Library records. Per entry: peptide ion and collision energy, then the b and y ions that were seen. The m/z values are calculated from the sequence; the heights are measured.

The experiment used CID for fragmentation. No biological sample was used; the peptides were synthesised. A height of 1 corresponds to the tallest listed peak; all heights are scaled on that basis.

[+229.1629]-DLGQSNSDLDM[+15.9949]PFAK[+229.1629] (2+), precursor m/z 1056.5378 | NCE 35
1274.606  1.00 = b10
838.469  0.40 = y5
691.434  0.33 = y4
1046.495  0.27 = b8
376.276  0.13 = y1
643.361  0.13 = b4
1421.642  0.13 = b11
345.197  0.07 = b1
447.313  0.07 = y2
844.436  0.07 = b6
1159.579  0.07 = b9

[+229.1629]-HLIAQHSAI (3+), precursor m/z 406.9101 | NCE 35
480.313  1.00 = b2
626.326  1.00 = y6
544.314  0.86 = b8 2+
367.229  0.64 = b1
508.796  0.64 = b7 2+
297.202  0.50 = b3 2+
465.280  0.36 = b6 2+
240.660  0.21 = b2 2+
370.208  0.21 = y7 2+
427.230  0.19 = y4
332.721  0.17 = b4 2+
203.139  0.12 = y2
739.410  0.12 = y7
132.102  0.10 = y1
290.171  0.10 = y3
555.289  0.10 = y5
792.493  0.10 = b5
313.666  0.07 = y6 2+
396.750  0.07 = b5 2+
593.397  0.07 = b3
184.118  0.02 = b1 2+

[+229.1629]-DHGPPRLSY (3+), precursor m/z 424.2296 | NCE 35
635.351  1.00 = y5
367.195  0.96 = b5 2+
241.632  0.71 = b2 2+
482.256  0.65 = b2
539.278  0.57 = b3
395.216  0.56 = y7 2+
270.142  0.50 = b3 2+
545.304  0.44 = b8 2+
732.404  0.37 = y6
636.330  0.32 = b4
345.197  0.23 = b1
463.746  0.22 = y8 2+
733.383  0.14 = b5
789.425  0.14 = y7
182.081  0.13 = y1
318.669  0.13 = b4 2+
501.788  0.07 = b7 2+
538.298  0.07 = y4
269.113  0.06 = y2
445.246  0.05 = b6 2+

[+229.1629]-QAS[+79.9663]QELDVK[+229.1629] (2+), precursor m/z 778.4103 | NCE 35
475.344  1.00 = y2
1081.476  0.47 = b7
376.276  0.24 = y1
960.556  0.23 = y6
590.371  0.21 = y3
703.455  0.17 = y4
1180.545  0.17 = b8
358.229  0.16 = b1
429.266  0.12 = b2
832.498  0.11 = y5
853.365  0.09 = b5
966.450  0.09 = b6
1127.555  0.06 = y7
1198.592  0.06 = y8
724.323  0.02 = b4

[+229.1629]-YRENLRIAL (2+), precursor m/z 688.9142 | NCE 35
623.367  1.00 = b8 2+
531.306  0.77 = b6 2+
699.451  0.17 = y6
549.335  0.15 = b2
587.848  0.13 = b7 2+
828.494  0.13 = y7
585.408  0.09 = y5
678.377  0.08 = b3
792.420  0.07 = b4
393.234  0.05 = b1
905.504  0.05 = b5
472.324  0.04 = y4
492.801  0.04 = y8 2+
984.595  0.03 = y8
396.714  0.02 = b4 2+
453.256  0.02 = b5 2+

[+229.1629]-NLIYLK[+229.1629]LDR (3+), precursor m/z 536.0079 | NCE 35
716.452  1.00 = b8 2+
602.397  0.27 = b6 2+
175.119  0.17 = y1
658.939  0.12 = b7 2+
457.297  0.10 = b2
570.381  0.09 = b3
631.905  0.08 = y8 2+
344.213  0.06 = b1
733.445  0.05 = b4
575.363  0.03 = y7 2+
437.290  0.02 = y5 2+
518.821  0.02 = y6 2+
403.230  0.01 = y3
846.529  0.01 = b5
1036.635  0.01 = y6

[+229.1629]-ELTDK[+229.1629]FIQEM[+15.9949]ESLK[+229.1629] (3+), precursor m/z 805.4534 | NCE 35
688.371  1.00 = b4
781.945  0.88 = b9 2+
717.424  0.80 = b8 2+
653.395  0.73 = b7 2+
596.853  0.70 = b6 2+
863.994  0.60 = y10 2+
576.392  0.52 = y3
376.276  0.35 = y1
1028.574  0.31 = y13 2+
855.463  0.29 = b10 2+
705.434  0.28 = y4
919.984  0.26 = b11 2+
1045.629  0.26 = b5
523.318  0.23 = b5 2+
963.500  0.23 = b12 2+
1020.042  0.21 = b13 2+
852.470  0.20 = y5
489.360  0.16 = y2
1109.571  0.16 = y7
981.512  0.14 = y6
1305.782  0.13 = b7
359.213  0.12 = b1
972.032  0.12 = y12 2+
472.297  0.10 = b2
573.345  0.06 = b3
921.508  0.06 = y11 2+
1192.698  0.06 = b6
1222.655  0.06 = y8
685.365  0.03 = y9 2+
1369.724  0.03 = y9
555.289  0.02 = y7 2+
1433.840  0.02 = b8
491.260  0.01 = y6 2+
611.831  0.01 = y8 2+

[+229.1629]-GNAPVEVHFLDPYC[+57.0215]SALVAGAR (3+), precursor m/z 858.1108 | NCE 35
1164.583  1.00 = y11
704.875  0.71 = b11 2+
896.504  0.57 = b7
797.435  0.38 = b6
517.285  0.37 = b8 2+
590.819  0.30 = b9 2+
1279.610  0.30 = y12
647.361  0.23 = b10 2+
1392.694  0.19 = y13
888.448  0.12 = y16 2+
1539.762  0.10 = y14
904.467  0.09 = y9
1050.525  0.09 = b17 2+
472.272  0.07 = b3
838.914  0.07 = y15 2+
1100.059  0.07 = b18 2+
668.393  0.06 = b5
744.436  0.06 = y8
1033.563  0.05 = b8
473.283  0.04 = y5
1067.530  0.04 = y10
1408.742  0.04 = b11
374.215  0.03 = y4
582.795  0.03 = y11 2+
1135.578  0.03 = b19 2+
401.235  0.02 = b2
586.367  0.02 = y6
640.309  0.02 = y12 2+
657.404  0.02 = y7
753.401  0.02 = b12 2+
770.385  0.02 = y14 2+
834.933  0.02 = b13 2+
914.948  0.02 = b14 2+
993.983  0.02 = b16 2+
1199.607  0.02 = b21 2+
569.324  0.01 = b4
958.464  0.01 = b15 2+
1086.549  0.01 = y20 2+
1293.715  0.01 = b10
1676.821  0.01 = y15

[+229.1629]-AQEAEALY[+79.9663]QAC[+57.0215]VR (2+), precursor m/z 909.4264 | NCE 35
758.388  1.00 = b5
1060.465  0.86 = y8
1260.544  0.81 = y10
558.308  0.79 = b3
829.425  0.63 = b6
942.509  0.49 = b7
629.346  0.45 = b4
759.326  0.39 = y12 2+
876.343  0.38 = y6
429.266  0.31 = b2
989.427  0.29 = y7
1185.539  0.23 = b8
530.736  0.20 = y8 2+
301.207  0.18 = b1
630.776  0.18 = y10 2+
633.314  0.18 = y5
1643.734  0.17 = b12
1189.507  0.16 = y9
1384.635  0.15 = b10
1313.598  0.14 = b9
505.255  0.11 = y4
1389.587  0.10 = y11
434.218  0.07 = y3
1544.665  0.07 = b11
274.187  0.03 = y2
695.297  0.02 = y11 2+
1517.645  0.02 = y12
495.217  0.01 = y7 2+

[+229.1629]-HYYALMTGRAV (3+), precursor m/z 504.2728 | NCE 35
382.700  1.00 = b4 2+
439.242  0.79 = b5 2+
634.334  0.54 = y6
402.246  0.37 = y4
555.286  0.35 = b7 2+
764.393  0.29 = b4
347.182  0.25 = b3 2+
877.477  0.16 = b5
697.366  0.13 = b10 2+
747.418  0.13 = y7
317.671  0.09 = y6 2+
530.292  0.08 = b2
818.455  0.08 = y8
374.213  0.07 = y7 2+
693.356  0.07 = b3
491.263  0.05 = y9 2+
345.224  0.04 = y3
367.229  0.04 = b1
252.150  0.02 = y5 2+
409.731  0.02 = y8 2+
572.795  0.02 = y10 2+
583.797  0.02 = b8 2+
661.847  0.02 = b9 2+

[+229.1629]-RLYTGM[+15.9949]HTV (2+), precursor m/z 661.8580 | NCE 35
552.795  1.00 = b7 2+
603.319  0.97 = b8 2+
967.523  0.40 = b6
356.193  0.17 = y3
386.271  0.17 = b1
499.355  0.17 = b2
484.265  0.13 = b6 2+
560.250  0.13 = y5
763.466  0.13 = b4
937.445  0.13 = y8
1104.582  0.13 = b7
820.488  0.10 = b5
503.228  0.07 = y4
824.361  0.07 = y7
219.134  0.03 = y2